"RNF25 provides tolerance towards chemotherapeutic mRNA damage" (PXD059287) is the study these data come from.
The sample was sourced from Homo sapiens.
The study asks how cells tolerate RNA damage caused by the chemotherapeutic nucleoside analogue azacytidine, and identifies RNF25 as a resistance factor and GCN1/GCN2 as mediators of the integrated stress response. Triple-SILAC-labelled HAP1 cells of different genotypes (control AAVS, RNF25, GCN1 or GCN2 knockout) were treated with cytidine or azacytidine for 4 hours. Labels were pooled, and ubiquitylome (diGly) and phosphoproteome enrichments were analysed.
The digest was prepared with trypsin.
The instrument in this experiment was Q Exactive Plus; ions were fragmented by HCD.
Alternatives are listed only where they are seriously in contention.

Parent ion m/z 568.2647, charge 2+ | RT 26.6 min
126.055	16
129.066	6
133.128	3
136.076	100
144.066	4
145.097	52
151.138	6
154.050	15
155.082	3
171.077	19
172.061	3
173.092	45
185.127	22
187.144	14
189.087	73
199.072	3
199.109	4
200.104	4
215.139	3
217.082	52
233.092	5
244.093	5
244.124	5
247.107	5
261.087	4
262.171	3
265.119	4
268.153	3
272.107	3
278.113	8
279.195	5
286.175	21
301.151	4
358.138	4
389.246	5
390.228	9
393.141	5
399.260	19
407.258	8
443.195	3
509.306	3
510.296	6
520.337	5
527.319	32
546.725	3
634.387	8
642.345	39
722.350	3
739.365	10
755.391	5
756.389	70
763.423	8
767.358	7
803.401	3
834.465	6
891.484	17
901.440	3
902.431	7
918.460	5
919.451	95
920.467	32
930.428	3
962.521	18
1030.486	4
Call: SEYNDQLTR[+10.0083], probability 99%
PTMs: a heavy SILAC label on R9
Monoisotopic mass: 1134.5181 Da
Matched intensity: 62%
Bond coverage: 7 of 8
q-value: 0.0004
Order not fixed by the main ion series: S1-E2
Peak assignments:
185.127 y1
286.175 y2
399.260 y3
527.319 y4
642.345 y5
756.389 y6
919.451 y7
217.082 b2
509.306 y4-H2O
510.296 y4-NH3
739.365 y6-NH3
901.440 y7-H2O
902.431 y7-NH3
1030.486 y8-H2O
199.072 b2-H2O
189.087 a2
187.144 int LT-CO
215.139 int LT
244.093 int DQ
278.113 int YN
358.138 int NDQ
393.141 int YND
136.076 Y immonium